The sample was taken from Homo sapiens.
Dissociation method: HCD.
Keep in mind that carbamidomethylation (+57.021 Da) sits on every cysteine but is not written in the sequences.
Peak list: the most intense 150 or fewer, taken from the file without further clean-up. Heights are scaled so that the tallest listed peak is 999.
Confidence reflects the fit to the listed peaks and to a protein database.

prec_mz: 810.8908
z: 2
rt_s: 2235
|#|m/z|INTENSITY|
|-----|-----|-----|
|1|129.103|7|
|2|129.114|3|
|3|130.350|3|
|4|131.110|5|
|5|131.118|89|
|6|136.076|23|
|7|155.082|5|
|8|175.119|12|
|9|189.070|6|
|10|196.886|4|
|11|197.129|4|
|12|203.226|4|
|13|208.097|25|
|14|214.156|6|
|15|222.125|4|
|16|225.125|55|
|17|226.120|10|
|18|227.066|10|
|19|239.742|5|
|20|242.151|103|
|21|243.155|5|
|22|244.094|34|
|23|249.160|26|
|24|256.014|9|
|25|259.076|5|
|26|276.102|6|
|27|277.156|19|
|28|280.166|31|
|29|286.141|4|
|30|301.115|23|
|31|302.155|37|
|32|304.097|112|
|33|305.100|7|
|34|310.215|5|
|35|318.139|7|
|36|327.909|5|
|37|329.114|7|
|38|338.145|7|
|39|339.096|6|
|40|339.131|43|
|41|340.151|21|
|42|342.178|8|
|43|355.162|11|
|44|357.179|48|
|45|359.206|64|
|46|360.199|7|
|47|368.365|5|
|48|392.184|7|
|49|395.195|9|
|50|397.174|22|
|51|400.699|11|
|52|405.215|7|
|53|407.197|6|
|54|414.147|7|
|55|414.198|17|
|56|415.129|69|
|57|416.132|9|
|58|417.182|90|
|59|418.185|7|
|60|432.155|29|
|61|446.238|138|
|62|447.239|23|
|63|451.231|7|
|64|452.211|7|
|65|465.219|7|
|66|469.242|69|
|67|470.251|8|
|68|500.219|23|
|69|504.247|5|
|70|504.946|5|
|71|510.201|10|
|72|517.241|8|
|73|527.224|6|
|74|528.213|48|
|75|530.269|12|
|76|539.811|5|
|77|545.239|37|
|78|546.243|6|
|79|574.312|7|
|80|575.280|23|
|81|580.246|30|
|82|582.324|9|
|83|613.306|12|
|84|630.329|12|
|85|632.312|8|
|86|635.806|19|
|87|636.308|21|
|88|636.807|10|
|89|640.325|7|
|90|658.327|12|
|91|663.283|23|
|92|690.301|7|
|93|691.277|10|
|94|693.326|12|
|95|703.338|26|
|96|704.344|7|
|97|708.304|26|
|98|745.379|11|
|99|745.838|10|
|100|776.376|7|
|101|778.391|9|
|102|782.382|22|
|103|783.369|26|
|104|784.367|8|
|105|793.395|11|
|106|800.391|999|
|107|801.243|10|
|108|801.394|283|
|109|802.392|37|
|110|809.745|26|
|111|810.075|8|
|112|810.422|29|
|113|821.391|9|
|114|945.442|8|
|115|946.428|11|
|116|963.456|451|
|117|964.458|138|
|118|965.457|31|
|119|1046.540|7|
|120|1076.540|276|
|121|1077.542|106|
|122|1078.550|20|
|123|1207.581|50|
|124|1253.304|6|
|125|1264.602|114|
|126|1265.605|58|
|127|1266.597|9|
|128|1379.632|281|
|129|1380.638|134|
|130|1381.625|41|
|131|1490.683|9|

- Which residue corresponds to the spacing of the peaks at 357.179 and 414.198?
  The gap amounts to 57.019; the matching residue is glycine (G) at residue mass 57.021.

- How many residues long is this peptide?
  It has 15 residues.

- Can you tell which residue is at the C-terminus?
  Arginine, i.e. R.

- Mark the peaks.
  175.12 [y1] | 359.21 [y3] | 446.24 [y4] | 575.28 [y5] | 703.34 [y6] | 800.39 [y7] | 400.70 [y7++] | 963.46 [y8] | 1076.54 [y9] | 1207.58 [y10] | 1264.60 [y11] | 782.38 [y14++] | 357.18 [b4] | 414.20 [b5] | 545.24 [b6] | 658.33 [b7] | 821.39 [b8] | 342.18 [y3-NH3] | 783.37 [y7-NH3] | 392.18 [y7-NH3++] | 945.44 [y8-H2O] | 946.43 [y8-NH3] | 340.15 [b4-NH3] | 397.17 [b5-NH3] | 527.22 [b6-H2O] | 528.21 [b6-NH3] | 630.33 [a7] | 793.40 [a8] | 189.07 [int. GM] | 226.12 [int. PQ] | 244.09 [int. Q(+0.98)GG] | 249.16 [int. LY-CO] | 277.16 [int. LY] | 302.16 [int. GML] | 355.16 [int. PQE] | 465.22 [int. GMLY] | 129.11 [Imm-R] | 136.08 [Imm-Y] | 447.24 [y4 isotope] | 546.24 [b6 isotope] | 704.34 [y6 isotope] | 784.37 [y7-NH3 isotope] | 801.39 [y7 isotope] | 802.39 [y7 2nd isotope] | 964.46 [y8 isotope] | 965.46 [y8 2nd isotope] | 1077.54 [y9 isotope] | 1078.55 [y9 2nd isotope] | 1265.61 [y11 isotope]

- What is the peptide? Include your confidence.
  GLQ(+0.98)GGMLYPQESPSR
ID confidence: high

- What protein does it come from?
  Beta-glucuronidase (GUSB, P08236), residues 22 to 36.

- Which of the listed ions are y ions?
  y1, y3, y4, y5, y6, y7, y8, y9, y10, y11 and y14.